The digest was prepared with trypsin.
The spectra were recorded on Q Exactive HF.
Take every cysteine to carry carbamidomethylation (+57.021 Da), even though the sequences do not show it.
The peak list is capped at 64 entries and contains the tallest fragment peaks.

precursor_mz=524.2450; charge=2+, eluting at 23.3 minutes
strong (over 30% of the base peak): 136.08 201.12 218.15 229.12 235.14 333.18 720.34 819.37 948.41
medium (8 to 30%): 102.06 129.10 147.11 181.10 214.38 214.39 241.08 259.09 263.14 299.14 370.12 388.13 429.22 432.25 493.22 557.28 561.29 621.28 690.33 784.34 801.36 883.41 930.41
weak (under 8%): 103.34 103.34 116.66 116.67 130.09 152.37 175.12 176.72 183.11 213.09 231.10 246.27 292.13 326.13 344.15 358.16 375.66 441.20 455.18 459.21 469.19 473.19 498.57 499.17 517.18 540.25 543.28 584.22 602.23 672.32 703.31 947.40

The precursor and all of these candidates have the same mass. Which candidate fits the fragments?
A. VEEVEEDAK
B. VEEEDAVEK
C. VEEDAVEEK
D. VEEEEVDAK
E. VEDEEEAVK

VEEEEVDAK, candidate D. In terms of matched b and y ions, the counts are 8 for A, 8 for B, 7 for C, 10 for D and 7 for E.

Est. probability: 0.99
Identified fragments: imm E (102.06); y1-18 (129.10); y1-17 (130.09); y1 (147.11); a2 (201.12); y2 (218.15); b2 (229.12); internal-EE-28 (231.10); internal-EE-18 (241.08); internal-EE (259.09); internal-EVD-18 (326.13); y3 (333.18); internal-EVD (344.15); b3 (358.16); internal-EEE-18 (370.12); internal-EEE (388.13); y4 (432.25); b4-18 (469.19); internal-EEVD (473.19); internal-EEEE (517.18); y5-18 (543.28); y5 (561.29); y6-18 (672.32); y6 (690.33); y7-18 (801.36); y7 (819.37); y8-18 (930.41); y8 (948.41)